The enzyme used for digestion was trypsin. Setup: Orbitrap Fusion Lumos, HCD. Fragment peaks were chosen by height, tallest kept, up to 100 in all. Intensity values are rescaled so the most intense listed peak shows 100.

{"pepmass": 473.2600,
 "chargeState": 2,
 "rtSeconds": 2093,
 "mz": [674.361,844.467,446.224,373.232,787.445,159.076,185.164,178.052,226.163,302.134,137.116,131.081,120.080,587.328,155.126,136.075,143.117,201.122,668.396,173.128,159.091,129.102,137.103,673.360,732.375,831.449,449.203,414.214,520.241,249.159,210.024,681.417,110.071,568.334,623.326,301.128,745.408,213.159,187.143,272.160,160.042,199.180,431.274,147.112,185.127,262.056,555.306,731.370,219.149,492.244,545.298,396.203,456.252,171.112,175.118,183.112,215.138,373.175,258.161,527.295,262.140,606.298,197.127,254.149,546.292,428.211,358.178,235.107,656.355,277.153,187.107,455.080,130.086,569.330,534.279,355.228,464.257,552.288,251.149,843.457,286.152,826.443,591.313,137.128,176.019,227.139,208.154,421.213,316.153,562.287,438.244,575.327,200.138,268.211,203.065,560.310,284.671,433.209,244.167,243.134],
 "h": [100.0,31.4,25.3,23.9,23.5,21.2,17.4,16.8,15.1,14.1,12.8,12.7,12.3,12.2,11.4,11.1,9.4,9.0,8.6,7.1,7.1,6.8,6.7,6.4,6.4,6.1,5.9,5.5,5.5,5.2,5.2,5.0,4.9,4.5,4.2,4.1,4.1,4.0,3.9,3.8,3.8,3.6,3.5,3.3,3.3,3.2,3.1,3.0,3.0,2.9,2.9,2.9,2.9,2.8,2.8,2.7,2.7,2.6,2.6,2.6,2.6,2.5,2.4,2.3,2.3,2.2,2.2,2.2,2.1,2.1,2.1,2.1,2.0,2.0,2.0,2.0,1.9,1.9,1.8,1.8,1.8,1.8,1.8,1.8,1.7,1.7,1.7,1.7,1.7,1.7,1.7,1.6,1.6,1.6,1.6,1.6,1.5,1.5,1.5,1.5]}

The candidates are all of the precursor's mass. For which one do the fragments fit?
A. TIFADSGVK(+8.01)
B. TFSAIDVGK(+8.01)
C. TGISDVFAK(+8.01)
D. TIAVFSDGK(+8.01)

The answer is TGISDVFAK(+8.01), option C. Matches among the b and y ions: 4 for A, 2 for B, 9 for C and 5 for D.

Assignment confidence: 0.99
Labelled peaks:
m/z 155.126: y1
m/z 226.163: y2
m/z 373.232: y3
m/z 587.328: y5
m/z 674.361: y6
m/z 787.445: y7
m/z 844.467: y8
m/z 159.076: b2
m/z 272.160: b3
m/z 137.116: y1-H2O
m/z 208.154: y2-H2O
m/z 656.355: y6-H2O
m/z 254.149: b3-H2O
m/z 131.081: a2
m/z 244.167: a3
m/z 464.257: precursor-H2O(2+)
m/z 143.117: internal GI-CO
m/z 171.112: internal GI
m/z 173.128: internal IS-CO
m/z 183.112: internal IS-H2O
m/z 201.122: internal IS
m/z 203.065: internal SD
m/z 302.134: internal SDV
m/z 316.153: internal ISD
m/z 373.175: internal GISD
m/z 433.209: internal DVFA
m/z 449.203: internal SDVF
m/z 120.080: imm(F)